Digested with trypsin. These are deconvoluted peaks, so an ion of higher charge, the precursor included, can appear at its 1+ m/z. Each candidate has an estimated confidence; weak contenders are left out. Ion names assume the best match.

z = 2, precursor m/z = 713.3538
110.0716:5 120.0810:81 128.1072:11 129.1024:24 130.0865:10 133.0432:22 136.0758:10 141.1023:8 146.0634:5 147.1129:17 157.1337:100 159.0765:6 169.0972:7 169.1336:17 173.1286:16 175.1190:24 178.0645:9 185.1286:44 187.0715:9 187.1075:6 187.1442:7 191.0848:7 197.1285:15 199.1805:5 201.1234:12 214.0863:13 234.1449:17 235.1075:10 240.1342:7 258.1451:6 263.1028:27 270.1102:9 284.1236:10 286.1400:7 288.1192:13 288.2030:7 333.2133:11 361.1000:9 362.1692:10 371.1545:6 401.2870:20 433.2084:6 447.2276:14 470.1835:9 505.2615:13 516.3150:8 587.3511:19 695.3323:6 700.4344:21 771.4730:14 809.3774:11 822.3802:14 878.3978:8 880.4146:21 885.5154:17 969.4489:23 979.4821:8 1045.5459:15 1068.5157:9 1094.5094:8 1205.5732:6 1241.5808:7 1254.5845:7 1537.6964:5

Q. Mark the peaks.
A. 147.1129 (y1 +K), 234.1449 (y2 +S), 333.2133 (y3 +V), 505.2615 (y5 +GD), 695.3323 (y6 +W[Trp->Kynurenin]), 809.3774 (y7 +N), 880.4146 (y8 +A), 979.4821 (y9 +V), 1094.5094 (y10 +D), 1241.5808 (y11 +F), 185.1286 (b2 +AI), 447.2276 (b4 +FD), 129.1024 (y1-18), 130.0865 (y1-17), 157.1337 (a2), 286.1400 (int. DVA), 362.1692 (int. FDV), 433.2084 (int. FDVA), 120.0810 (immonium F)

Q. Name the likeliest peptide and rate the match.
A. AIFDVANW[Trp->Kynurenin]GDVSK (90%)

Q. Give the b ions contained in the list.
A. b2 and b4.

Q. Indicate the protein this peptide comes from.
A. Superoxide dismutase (LOC118271586, A0A9R0D7K3, Spodoptera frugiperda), residues 195 to 207; the same sequence is also encoded elsewhere (other genes: 1).

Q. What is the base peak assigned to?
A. m/z 157.1337 is labelled a2, which refers to the first 2 residues (AI), charge 1+, minus CO.

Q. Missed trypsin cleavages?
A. There are none.